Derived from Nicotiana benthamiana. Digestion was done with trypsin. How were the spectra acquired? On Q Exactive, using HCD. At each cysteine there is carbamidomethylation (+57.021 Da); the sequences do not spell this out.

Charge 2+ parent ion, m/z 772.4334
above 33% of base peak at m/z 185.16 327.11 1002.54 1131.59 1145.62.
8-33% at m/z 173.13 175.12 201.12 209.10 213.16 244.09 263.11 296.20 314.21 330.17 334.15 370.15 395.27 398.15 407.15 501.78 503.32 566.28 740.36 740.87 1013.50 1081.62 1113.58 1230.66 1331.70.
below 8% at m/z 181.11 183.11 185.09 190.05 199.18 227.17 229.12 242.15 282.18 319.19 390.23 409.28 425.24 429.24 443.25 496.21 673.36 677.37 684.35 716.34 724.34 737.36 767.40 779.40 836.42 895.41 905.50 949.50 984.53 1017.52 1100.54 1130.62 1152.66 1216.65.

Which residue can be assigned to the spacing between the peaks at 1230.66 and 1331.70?
The step is 101.04; threonine (T) has residue mass 101.05 and matches it.

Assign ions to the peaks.
319.19 [y3], 390.23 [y4], 503.32 [y5], 905.50 [y9], 1002.54 [y10], 501.78 [y10(2+)], 1131.59 [y11], 1230.66 [y12], 1331.70 [y13], 213.16 [b2], 314.21 [b3], 201.12 [y2-17], 984.53 [y10-18], 1113.58 [y11-18], 296.20 [b3-18], 395.27 [b4-18], 185.16 [a2], 185.09 [int. PS], 229.12 [int. VE], 330.17 [int. TVE], 429.24 [int. VTVE]

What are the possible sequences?
IVTVEPSDTVLATAK (prob. 0.99)